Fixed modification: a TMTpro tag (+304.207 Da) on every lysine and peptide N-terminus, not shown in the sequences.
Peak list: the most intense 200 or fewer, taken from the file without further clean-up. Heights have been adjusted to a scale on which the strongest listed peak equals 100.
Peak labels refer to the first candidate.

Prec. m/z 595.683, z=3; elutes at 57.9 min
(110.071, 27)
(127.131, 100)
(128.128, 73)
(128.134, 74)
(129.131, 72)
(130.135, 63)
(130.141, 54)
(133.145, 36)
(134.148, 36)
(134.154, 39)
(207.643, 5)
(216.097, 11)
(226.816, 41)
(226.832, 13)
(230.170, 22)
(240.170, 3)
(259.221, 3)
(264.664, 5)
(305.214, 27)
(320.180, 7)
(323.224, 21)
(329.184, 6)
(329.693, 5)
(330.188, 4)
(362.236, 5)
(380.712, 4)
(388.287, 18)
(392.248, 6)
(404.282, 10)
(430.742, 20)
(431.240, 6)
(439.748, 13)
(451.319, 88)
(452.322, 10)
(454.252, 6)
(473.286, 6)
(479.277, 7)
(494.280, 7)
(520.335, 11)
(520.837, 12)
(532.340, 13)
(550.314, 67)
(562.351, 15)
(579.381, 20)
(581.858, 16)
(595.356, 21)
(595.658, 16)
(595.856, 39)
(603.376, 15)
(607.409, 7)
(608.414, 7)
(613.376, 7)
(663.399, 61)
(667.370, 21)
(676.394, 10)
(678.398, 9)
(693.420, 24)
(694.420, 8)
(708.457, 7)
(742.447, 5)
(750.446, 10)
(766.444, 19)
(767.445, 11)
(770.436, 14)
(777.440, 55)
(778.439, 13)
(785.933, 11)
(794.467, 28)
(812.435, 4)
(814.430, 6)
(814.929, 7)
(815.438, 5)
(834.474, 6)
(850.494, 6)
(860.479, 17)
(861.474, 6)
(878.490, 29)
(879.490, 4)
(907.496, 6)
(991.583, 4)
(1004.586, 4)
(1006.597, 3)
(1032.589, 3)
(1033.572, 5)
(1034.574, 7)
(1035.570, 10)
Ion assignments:
tag reporter: 127.131
tag reporter: 128.128
tag reporter: 128.134
tag reporter: 129.131
tag reporter: 130.135
tag reporter: 130.141
tag reporter: 133.145
tag reporter: 134.148
tag reporter: 134.154
internal NT: 216.097
whole tag: 305.214
internal LNT: 329.184
b1: 392.248
y1: 451.319
y1 13C: 452.322
b2: 479.277
b3: 550.314
y2-NH3: 562.351
y2: 579.381
b4: 663.399
y3-NH3: 676.394
y3: 693.420
y3 13C: 694.420
b5: 777.440
b5 13C: 778.439
y4: 794.467
a6: 850.494
b6-H2O: 860.479
b6-H2O 13C: 861.474
b6: 878.490
b6 13C: 879.490
Proposed sequence: SSALNTLTNQK
Estimated confidence: 99%
Formula: C64[13C]14H135N17[15N]4O25
Calculated mass: 1784.0289 Da
Matched intensity: 64%
Bonds covered: 10 of 10

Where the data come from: The protease used was trypsin. Analysis was carried out on Orbitrap Fusion Lumos.